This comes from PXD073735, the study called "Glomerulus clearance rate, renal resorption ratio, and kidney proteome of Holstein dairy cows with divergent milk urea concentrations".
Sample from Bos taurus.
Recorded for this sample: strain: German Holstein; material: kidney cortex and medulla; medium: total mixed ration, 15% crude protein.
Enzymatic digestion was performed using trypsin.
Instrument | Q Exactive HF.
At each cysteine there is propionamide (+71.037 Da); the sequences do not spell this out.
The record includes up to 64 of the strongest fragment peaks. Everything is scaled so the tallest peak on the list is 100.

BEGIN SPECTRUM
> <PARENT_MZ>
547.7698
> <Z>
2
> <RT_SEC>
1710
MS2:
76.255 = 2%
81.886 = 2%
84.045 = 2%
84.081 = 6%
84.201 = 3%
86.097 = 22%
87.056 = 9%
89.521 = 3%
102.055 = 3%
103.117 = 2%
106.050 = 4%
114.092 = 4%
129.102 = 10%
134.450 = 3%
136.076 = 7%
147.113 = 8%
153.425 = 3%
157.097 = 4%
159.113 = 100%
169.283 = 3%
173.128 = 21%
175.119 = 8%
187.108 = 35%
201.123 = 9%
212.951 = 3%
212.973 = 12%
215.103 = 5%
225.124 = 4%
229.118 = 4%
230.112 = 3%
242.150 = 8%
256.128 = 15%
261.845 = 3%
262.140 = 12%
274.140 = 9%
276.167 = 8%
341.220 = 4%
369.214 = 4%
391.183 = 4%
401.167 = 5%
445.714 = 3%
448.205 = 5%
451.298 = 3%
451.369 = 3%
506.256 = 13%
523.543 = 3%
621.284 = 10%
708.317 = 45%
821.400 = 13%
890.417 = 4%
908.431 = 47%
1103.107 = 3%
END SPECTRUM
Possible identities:
#1 SVSLSDTETR [99%]
Calculated monoisotopic mass: 1093.5251 Da; Explained intensity: 70%; Cleavages seen: 7 of 9; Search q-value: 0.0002; Measured neutral mass: 1093.525 Da; Peptide ends: one end was not made by the enzyme
Matched peaks:
175.119 y1
276.167 y2
506.256 y4
621.284 y5
708.317 y6
821.400 y7
908.431 y8
187.108 b2
274.140 b3
890.417 y8-H2O
445.714 y8-H2O++
256.128 b3-H2O
369.214 b4-H2O
159.113 a2
173.128 internal-SL-CO
201.123 internal-SL
84.045 Imm-E-H2O
86.097 Imm-L/I
102.055 Imm-E